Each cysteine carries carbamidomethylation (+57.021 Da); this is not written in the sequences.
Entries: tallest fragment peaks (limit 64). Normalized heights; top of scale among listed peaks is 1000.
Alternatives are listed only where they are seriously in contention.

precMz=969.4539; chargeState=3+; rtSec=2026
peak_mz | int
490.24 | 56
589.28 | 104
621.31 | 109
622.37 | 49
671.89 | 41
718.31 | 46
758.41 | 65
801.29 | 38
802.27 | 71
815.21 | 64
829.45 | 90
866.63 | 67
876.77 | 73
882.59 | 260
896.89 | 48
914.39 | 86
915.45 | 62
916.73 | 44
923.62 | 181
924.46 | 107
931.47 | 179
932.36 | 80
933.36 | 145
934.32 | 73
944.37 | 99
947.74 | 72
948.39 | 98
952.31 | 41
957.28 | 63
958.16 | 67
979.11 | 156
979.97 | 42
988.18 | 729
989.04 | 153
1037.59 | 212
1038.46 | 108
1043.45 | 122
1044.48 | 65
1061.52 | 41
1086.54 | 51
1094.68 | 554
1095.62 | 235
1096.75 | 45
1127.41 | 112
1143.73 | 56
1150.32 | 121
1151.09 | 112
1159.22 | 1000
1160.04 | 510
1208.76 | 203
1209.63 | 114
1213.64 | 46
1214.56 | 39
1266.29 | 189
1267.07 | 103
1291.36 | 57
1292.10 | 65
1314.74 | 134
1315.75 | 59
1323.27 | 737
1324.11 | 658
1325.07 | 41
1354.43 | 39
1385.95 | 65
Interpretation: FINDVENVENEM(ox)LEGIVDAHPDYVK selected as M+1
P(correct): 90%
Elemental formula: C127H193N31O45S; Precursor neutral mass: 2905.340 Da (M+1 peak)
Ions assigned: 621.31 [y5+], 758.41 [y6+], 829.45 [y7+], 944.37 [y8+], 1043.45 [y9+], 1213.64 [y11+], 671.89 [y12++], 923.62 [y16++], 988.18 [y17++], 1037.59 [y18++], 1094.68 [y19++], 1159.22 [y20++], 1208.76 [y21++], 1266.29 [y22++], 1323.27 [y23++], 882.59 [y23+++], 490.24 [b4+], 589.28 [b5+], 718.31 [b6+], 931.47 [b8+], 979.11 [y17-H2O++], 622.37 [y5+ iso1], 932.36 [b8+ iso1], 1044.48 [y9+ iso1], 1214.56 [y11+ iso1]

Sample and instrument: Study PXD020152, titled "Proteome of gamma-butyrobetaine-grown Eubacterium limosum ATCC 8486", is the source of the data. Organism(s): Eubacterium limosum. Proteolysis was carried out with trypsin. Instrument for these spectra: Orbitrap Fusion. Fragment tolerance: 0.5 m/z.